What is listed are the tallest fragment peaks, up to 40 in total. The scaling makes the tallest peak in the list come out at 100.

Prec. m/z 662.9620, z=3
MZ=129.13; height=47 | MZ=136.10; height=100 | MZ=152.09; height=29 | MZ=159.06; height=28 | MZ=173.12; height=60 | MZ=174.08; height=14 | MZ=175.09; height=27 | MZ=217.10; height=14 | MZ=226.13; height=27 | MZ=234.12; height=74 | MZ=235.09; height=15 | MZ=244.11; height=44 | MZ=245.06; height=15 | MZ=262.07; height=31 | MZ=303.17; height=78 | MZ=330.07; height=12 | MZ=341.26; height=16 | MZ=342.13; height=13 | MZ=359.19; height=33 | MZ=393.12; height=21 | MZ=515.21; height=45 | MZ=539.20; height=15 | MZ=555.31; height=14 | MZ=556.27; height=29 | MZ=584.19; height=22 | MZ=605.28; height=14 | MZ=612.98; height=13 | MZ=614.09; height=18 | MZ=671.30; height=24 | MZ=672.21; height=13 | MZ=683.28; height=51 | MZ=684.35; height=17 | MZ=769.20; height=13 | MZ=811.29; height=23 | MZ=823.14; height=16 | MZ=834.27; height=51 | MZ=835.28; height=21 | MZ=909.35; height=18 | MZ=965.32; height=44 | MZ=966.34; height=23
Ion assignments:
| m/z | ion |
|---|---|
| 175.09 | y1 |
| 303.17 | y2 |
| 152.09 | y2 2+ |
| 515.21 | y4 |
| 909.35 | y7 |
| 226.13 | b2 |
| 584.19 | y5-H3PO4 |
| 683.28 | y6-H3PO4 |
| 341.26 | b7-H3PO4 2+ |
| 539.20 | a5 or y8-H2O 2+ |
| 605.28 | y9 2+ or b15 3+ |
| 159.06 | Imm-W |
| 684.35 | y6-H3PO4 13C |
Top candidate: KPSSS(+79.97)PDLWKVS(+79.97)PDQR
Match probability: 55%
Runners-up: KPS(+79.97)SSPDLWKVS(+79.97)PDQR (confidence 25%); KPSS(+79.97)SPDLWKVS(+79.97)PDQR (confidence 15%)
Protein: Chromosome alignment-maintaining phosphoprotein 1 (Champ1, Q8K327) | Organism: Mus musculus | Precursor neutral mass: 1985.864 Da

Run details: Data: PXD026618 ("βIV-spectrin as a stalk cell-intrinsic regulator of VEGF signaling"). Taxonomy: Mus musculus. The sample: material: endothelial cells; extract: phosphopeptide enrichment, TiO2. The mass spectrometer used for acquisition was Orbitrap Fusion Lumos. Fragment masses are of low resolution, good to about 0.5 m/z.